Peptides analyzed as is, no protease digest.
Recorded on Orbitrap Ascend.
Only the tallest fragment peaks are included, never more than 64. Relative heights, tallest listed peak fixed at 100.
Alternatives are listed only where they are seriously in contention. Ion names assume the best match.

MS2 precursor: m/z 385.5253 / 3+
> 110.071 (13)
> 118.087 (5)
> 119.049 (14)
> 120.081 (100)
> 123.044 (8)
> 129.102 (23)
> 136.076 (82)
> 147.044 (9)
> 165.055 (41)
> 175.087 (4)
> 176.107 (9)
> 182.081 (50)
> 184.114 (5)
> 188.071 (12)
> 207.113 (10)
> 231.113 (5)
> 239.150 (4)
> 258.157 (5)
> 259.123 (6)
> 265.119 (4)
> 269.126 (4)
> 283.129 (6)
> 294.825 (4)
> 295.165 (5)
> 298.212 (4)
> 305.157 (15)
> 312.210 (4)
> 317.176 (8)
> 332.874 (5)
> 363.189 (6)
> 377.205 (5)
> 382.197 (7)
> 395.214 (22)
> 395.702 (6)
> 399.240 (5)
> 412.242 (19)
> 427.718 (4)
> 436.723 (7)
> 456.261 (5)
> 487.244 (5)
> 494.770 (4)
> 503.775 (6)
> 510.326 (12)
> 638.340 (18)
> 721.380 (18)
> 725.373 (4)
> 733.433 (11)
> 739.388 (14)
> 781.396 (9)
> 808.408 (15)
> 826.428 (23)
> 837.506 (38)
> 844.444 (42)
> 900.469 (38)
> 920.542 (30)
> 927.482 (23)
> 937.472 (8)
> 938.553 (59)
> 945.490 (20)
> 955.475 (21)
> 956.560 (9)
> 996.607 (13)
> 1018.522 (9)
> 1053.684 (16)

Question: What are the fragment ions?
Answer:
| m/z | ion |
|---|---|
| 182.08 | y1 |
| 283.13 | y2 |
| 258.16 | b2 |
| 395.21 | b3 |
| 638.34 | b5 |
| 725.37 | b6 |
| 363.19 | b6(2+) |
| 436.72 | b7(2+) |
| 487.24 | b8(2+) |
| 265.12 | y2-H2O |
| 377.21 | b3-H2O |
| 427.72 | b7-H2O(2+) |
| 955.48 | b8-H2O |
| 110.07 | H immonium |
| 120.08 | F immonium |
| 136.08 | Y immonium |

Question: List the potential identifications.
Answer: RTHKDSFTY [very high]

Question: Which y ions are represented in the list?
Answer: y1 and y2.

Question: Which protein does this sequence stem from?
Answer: Zinc finger protein 217 (ZNF217, O75362), residues 148 to 156.

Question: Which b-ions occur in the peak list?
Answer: b2, b3, b5, b6, b7 and b8.

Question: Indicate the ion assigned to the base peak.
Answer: The m/z 120.081 peak is F immonium, meaning the immonium ion of phenylalanine.